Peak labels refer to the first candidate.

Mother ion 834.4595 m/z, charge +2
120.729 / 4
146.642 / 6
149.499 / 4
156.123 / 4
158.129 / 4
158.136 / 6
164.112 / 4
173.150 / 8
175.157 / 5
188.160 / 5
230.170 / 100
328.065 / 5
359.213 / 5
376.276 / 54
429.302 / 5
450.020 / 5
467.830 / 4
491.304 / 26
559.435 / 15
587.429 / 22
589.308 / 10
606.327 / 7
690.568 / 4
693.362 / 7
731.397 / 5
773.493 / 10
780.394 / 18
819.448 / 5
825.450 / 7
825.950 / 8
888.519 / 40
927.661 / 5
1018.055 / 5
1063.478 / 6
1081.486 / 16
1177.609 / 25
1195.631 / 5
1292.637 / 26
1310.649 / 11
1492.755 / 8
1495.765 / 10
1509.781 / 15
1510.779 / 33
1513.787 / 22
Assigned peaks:
y1 +K[+229.1629]: 376.276
y2 +D: 491.304
y3 +D: 606.327
y4 +S: 693.362
y5 +S: 780.394
y8 +GED: 1081.486
b1 +[+229.1629]-K[+229.1629]: 587.429
b3 +GE: 773.493
b4 +D: 888.519
b7 +SSD: 1177.609
b7^2+: 589.308
b8 +D: 1292.637
y8-18: 1063.478
a1: 559.435
precursor-18^2+: 825.450
precursor-17^2+: 825.950
intact tag: 230.170
Likeliest peptide: [+229.1629]-K[+229.1629]GEDSSDDK[+229.1629]
Confidence: firm, 99%
Modified residues: a TMT 6/10/11-plex tag on the N-terminus, a TMT 6/10/11-plex tag on K1 and a TMT 6/10/11-plex tag on K9 | Chemical formula: C61[13C]12H121N14[15N]3O26 | Monoisotopic mass: 1666.8982 Da | Error: +3.7 ppm | Share of listed intensity explained: 66% | Backbone bonds with an ion: 7 of 8 | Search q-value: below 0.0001 | Species: Mus musculus | Neutral mass: 1666.904 Da

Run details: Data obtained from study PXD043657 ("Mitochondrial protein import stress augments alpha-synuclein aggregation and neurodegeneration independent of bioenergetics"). Sampled organism(s): Mus musculus. Sample conditions: material: spinal cord, Triton X-100 insoluble fraction; extract: 0.5% Triton X-100 insoluble fraction. Protease for the digest: trypsin. Instrument used: Orbitrap Fusion Lumos.